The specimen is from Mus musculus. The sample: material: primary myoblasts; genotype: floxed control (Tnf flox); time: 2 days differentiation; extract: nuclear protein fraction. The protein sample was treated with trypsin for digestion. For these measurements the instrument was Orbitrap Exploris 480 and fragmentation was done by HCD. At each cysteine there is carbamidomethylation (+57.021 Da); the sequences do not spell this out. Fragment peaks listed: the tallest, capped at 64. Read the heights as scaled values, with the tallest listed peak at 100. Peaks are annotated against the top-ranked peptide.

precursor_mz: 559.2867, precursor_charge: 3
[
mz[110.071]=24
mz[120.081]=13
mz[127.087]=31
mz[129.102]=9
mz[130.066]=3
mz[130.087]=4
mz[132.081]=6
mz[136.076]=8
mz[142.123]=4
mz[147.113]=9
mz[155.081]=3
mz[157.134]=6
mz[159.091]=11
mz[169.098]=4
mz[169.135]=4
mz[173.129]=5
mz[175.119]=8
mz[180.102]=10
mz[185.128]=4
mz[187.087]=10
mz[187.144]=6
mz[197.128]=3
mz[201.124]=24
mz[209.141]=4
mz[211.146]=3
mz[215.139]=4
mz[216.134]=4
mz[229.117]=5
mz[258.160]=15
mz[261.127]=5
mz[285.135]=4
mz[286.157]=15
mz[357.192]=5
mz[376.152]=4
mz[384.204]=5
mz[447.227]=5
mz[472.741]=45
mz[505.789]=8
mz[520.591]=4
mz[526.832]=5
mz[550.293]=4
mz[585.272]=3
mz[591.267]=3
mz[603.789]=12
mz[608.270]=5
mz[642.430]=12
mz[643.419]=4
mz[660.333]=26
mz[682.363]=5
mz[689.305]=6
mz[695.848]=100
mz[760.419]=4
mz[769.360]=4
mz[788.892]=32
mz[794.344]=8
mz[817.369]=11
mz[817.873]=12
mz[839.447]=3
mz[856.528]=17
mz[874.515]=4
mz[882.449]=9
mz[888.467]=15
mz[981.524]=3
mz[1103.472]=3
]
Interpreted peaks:
| m/z | ion |
|---|---|
| 120.081 | imm(F) |
| 157.134 | int. AL-CO |
| 159.091 | imm(W) |
| 175.119 | y1 |
| 185.128 | int. AL |
| 258.160 | a2 |
| 286.157 | b2 |
| 357.192 | b3 |
| 447.227 | int. ALFD |
| 472.741 | y7++ |
| 603.789 | y9++ |
| 660.333 | y10++ |
| 689.305 | y5 |
| 695.848 | y11++ |
| 788.892 | y12++ |
Candidate sequences: {"VWALFDVRPECQR": 0.99}
Mods: only the fixed ones
Share of listed intensity explained: 46%
Backbone bonds with an ion: 7 of 12
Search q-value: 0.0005
Species: Mus musculus
Neutral mass: 1674.838 Da
Order taken from the database: F5-D6, V7-R8, P9-Q12